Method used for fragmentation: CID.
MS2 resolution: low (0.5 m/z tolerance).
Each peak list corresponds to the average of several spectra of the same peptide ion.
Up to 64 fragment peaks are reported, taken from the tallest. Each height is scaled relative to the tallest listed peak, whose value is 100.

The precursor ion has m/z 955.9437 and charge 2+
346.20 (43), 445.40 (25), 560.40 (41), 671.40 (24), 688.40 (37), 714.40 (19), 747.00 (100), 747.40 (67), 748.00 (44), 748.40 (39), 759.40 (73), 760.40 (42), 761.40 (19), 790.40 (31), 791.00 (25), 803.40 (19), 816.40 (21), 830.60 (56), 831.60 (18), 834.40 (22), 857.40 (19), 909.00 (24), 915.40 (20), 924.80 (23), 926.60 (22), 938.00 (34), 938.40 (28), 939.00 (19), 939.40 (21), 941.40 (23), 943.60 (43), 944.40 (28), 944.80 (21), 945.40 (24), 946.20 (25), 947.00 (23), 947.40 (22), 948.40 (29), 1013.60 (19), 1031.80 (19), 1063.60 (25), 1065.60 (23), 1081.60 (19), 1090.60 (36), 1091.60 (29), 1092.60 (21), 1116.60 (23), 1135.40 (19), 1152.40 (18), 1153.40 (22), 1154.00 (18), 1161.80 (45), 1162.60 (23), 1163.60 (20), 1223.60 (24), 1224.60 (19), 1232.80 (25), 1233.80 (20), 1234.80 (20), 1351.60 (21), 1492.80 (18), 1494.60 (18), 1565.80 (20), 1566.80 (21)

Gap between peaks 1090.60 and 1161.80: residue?
The difference is 71.20, which corresponds to alanine (A), residue mass 71.04.

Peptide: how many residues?
18 residues long.

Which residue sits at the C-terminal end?
K (lysine).

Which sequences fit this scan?
DESSPYAAM(ox)LAAQDVAQK (very strong, 99%)

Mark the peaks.
y14^2+ (747.00), y7 (759.40), y8 (830.60), y11 (1161.80), y3 (346.20), y9 (943.60), y7 13C (760.40), y5 (560.40), y6 (688.40), y10 (1090.60), y15^2+ (790.40), y10 13C (1091.60), y9 13C (944.40), y12 (1232.80), b10-H2O (1063.60), y4 (445.40), b12 (1223.60), y6-NH3 (671.40), y9-NH3 (926.60), b13 (1351.60), b15 13C (1566.80), y12 13C (1233.80), b15 (1565.80), b8-H2O (803.40), b12 13C (1224.60), b10 (1081.60), y8 13C (831.60), b11 (1152.40), y14 (1492.80)

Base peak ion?
At m/z 747.00: y14^2+, corresponding to the last 14 residues (PYAAMLAAQDVAQK), charge 2+.

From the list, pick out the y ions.
y3, y4, y5, y6, y7, y8, y9, y10, y11, y12, y14 and y15.

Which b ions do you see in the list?
b10, b11, b12, b13 and b15.